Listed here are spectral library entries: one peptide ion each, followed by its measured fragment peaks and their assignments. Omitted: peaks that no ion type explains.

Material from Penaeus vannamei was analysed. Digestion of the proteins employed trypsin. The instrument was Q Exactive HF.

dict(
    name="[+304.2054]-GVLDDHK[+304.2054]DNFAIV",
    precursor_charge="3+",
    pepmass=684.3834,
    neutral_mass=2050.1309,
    peak_list={110.071: (1.00, "Imm-H"), 231.169: (0.22, "y_2"), 305.208: (0.33, "cleaved tag"), 362.231: (0.32, "b_1"), 461.299: (0.51, "b_2"), 471.250: (0.27, "b_6(2+)"), 574.386: (0.19, "b_3"), 689.410: (0.78, "b_4"), 744.905: (0.22, "b_8(2+)"), 801.923: (0.25, "b_9(2+)"), 804.436: (0.82, "b_5"), 875.469: (0.18, "b_10(2+)"), 910.988: (0.19, "b_11(2+)"), 911.490: (0.34, "b_11(2+) 13C")}
)
Reliability: very high, 99%

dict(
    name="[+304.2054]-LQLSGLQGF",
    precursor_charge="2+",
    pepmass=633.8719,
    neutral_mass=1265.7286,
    peak_list={101.071: (0.36, "Imm-Q"), 166.086: (0.69, "y_1"), 223.108: (0.44, "y_2"), 305.209: (0.61, "cleaved tag"), 333.155: (0.32, "y_3-H2O"), 418.294: (1.00, "b_1"), 546.354: (0.83, "b_2"), 659.434: (0.28, "b_3"), 746.468: (0.17, "b_4"), 785.483: (0.24, "b_5-H2O"), 803.491: (0.72, "b_5"), 888.579: (0.16, "a_6"), 916.570: (0.24, "b_6")}
)
Reliability: very high, 99%

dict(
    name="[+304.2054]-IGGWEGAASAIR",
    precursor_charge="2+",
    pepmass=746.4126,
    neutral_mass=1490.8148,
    peak_list={159.091: (0.19, "Imm-W"), 175.119: (0.60, "y_1"), 271.176: (0.08, "y_2-NH3"), 390.299: (0.18, "a_1"), 418.293: (1.00, "b_1"), 475.316: (0.11, "b_2"), 532.342: (0.08, "b_3"), 645.367: (0.31, "y_7"), 774.399: (0.20, "y_8"), 960.500: (0.09, "y_9"), 1017.517: (0.16, "y_10"), 1074.533: (0.88, "y_11")}
)
Reliability: very high, 99%

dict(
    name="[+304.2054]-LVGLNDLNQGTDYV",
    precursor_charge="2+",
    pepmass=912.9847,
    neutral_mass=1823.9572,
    peak_list={101.071: (0.05, "Imm-Q"), 136.076: (0.69, "Imm-Y"), 186.087: (0.04, "int QG"), 217.082: (0.05, "int TD"), 230.077: (0.06, "int ND"), 243.108: (0.16, "int NQ"), 251.102: (0.27, "int DY-CO"), 256.092: (0.12, "int GTD-H2O"), 274.102: (0.09, "int GTD"), 279.097: (0.11, "int DY"), 281.149: (0.28, "y_2"), 343.159: (0.07, "int LND"), 390.296: (0.10, "a_1"), 402.161: (0.10, "int QGTD"), 418.290: (1.00, "b_1"), 489.364: (0.09, "a_2"), 517.358: (0.74, "b_2"), 574.379: (0.29, "b_3"), 659.467: (0.09, "a_4"), 664.291: (0.04, "y_6-H2O"), 687.464: (0.26, "b_4"), 801.508: (0.20, "b_5"), 916.534: (0.73, "b_6"), 1001.622: (0.06, "a_7"), 1029.618: (0.38, "b_7"), 1143.662: (0.28, "b_8"), 1271.717: (0.09, "b_9")}
)
Reliability: very high, 99%